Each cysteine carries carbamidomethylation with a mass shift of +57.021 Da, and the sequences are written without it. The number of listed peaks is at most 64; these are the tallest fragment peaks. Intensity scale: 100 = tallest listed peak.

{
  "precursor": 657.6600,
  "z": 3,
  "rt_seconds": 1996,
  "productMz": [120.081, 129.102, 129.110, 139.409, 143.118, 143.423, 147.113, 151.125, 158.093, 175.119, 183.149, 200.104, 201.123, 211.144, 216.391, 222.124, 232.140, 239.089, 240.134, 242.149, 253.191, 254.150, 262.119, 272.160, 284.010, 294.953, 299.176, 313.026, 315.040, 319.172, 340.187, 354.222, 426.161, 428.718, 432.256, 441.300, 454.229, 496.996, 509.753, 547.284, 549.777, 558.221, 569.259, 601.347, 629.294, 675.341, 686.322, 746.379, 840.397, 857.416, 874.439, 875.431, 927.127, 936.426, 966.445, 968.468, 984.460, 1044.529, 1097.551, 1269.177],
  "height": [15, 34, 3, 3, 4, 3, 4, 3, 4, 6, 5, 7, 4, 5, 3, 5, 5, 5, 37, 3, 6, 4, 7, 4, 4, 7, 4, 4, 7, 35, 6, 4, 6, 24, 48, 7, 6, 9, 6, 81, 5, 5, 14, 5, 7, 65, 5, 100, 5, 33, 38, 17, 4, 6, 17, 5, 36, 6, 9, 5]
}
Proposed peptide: EKPLENDTGLQAQDISGR - strong, 90%
Monoisotopic mass: 1969.9705 Da
Backbone bonds with an ion: 10 of 17
Protein's organism: Homo sapiens
Residues whose order the peaks leave open: E1-K2, P3-G9
Marked peaks: 158.09 = y1-NH3, 175.12 = y1, 183.15 = int. PL-CO, 200.10 = int. QA, 201.12 = int. IS, 211.14 = int. PL, 232.14 = y2, 240.13 = b2-H2O, 242.15 = int. LQ, 254.15 = int. TGL-H2O, 272.16 = int. TGL, 319.17 = y3, 340.19 = int. PLE, 428.72 = y8-H2O++, 432.26 = y4, 454.23 = int. PLEN, 547.28 = y5, 569.26 = int. PLEND, 675.34 = y6, 746.38 = y7, 857.42 = y16++, 874.44 = y8, 966.45 = b9-H2O, 984.46 = b9, 1097.55 = b10

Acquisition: Sample source (organism): Homo sapiens. The experiment used HCD for fragmentation.